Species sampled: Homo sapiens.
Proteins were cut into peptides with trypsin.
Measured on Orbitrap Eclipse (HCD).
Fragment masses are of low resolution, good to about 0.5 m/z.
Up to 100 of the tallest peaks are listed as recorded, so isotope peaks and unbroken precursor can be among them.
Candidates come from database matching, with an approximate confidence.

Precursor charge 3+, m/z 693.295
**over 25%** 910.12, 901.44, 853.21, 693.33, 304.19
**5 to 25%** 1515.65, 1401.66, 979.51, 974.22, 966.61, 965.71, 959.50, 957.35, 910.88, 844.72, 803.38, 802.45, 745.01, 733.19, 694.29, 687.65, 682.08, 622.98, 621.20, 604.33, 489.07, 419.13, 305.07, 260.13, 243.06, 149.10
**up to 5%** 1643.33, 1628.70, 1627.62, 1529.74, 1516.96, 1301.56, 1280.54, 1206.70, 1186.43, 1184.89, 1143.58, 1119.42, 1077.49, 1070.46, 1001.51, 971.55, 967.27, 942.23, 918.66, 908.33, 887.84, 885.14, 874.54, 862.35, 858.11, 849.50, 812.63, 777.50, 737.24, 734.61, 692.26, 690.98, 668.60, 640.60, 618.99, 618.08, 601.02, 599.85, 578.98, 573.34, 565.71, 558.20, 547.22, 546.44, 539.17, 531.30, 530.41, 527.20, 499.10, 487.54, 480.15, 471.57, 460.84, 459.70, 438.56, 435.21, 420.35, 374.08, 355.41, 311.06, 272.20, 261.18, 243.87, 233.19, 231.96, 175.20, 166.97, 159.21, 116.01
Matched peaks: 175.20 y1, 304.19 y2, 419.13 y3, 621.20 y5, 862.35 y7, 959.50 y8, 480.15 y8^2, 558.20 y9^2, 622.98 y10^2, 745.01 y12^2, 802.45 y13^2, 853.21 y14^2, 910.12 y15^2, 974.22 y16^2, 260.13 b2, 374.08 b3, 1119.42 b9, 887.84 b15^2, 604.33 y5-NH3, 965.71 y16-NH3^2, 243.06 b2-NH3
Putative peptide: MQNTDDEERPQLSDDER
Reliability: confident, 99%
Also possible: nothing close
Mods: none; Formula: C80H128N26O37S; Theoretical neutral mass: 2076.8654 Da; Share of listed intensity explained: 48%; Bonds covered: 13 of 16; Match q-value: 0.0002; Protein match: RNA polymerase-associated protein LEO1 (LEO1, Q8WVC0); Protein's organism: Homo sapiens; Precursor neutral mass: 2076.863 Da; Residues the ladder does not order: D6-E7, Q11-L12, S13-D14